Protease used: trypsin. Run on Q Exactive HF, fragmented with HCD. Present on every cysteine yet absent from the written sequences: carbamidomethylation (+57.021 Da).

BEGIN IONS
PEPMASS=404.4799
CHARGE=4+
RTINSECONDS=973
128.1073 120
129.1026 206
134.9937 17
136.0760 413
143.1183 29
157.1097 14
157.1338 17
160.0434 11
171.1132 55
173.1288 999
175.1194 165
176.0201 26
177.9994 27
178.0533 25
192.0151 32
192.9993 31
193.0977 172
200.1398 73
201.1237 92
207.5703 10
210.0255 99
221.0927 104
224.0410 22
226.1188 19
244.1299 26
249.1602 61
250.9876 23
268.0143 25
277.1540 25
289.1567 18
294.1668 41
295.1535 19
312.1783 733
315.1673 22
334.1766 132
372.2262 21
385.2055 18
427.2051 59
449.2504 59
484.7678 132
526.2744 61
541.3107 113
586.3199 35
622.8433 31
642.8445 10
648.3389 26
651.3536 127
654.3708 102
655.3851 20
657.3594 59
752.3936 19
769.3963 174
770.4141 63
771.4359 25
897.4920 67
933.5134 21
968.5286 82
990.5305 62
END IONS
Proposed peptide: SILGYLAKDKVDHR [99%]
Elemental formula: C72H119N21O21
Calculated mass: 1613.8889 Da
Precursor error: +1.0 ppm
Stretches of unproven order: S1-I2
Peak assignments: 136.0760 [imm(Y)], 143.1183 [LG-28 internal], 157.1097 [y1-18], 171.1132 [LG internal], 173.1288 [a2], 175.1194 [y1], 193.0977 [GY-28 internal], 200.1398 [AK internal], 201.1237 [b2], 221.0927 [GY internal], 244.1299 [KD internal], 249.1602 [YL-28 internal], 277.1540 [YL internal], 294.1668 [y2-18], 295.1535 [y2-17], 312.1783 [y2], 315.1673 [AKD internal], 334.1766 [LGY internal], 372.2262 [KDK internal], 385.2055 [y6^2+], 427.2051 [y3], 449.2504 [y7^2+], 484.7678 [y8^2+], 526.2744 [y4], 541.3107 [y9^2+], 622.8433 [y10^2+], 642.8445 [y11-17^2+], 651.3536 [y11^2+], 654.3708 [y5], 769.3963 [y6], 897.4920 [y7], 968.5286 [y8]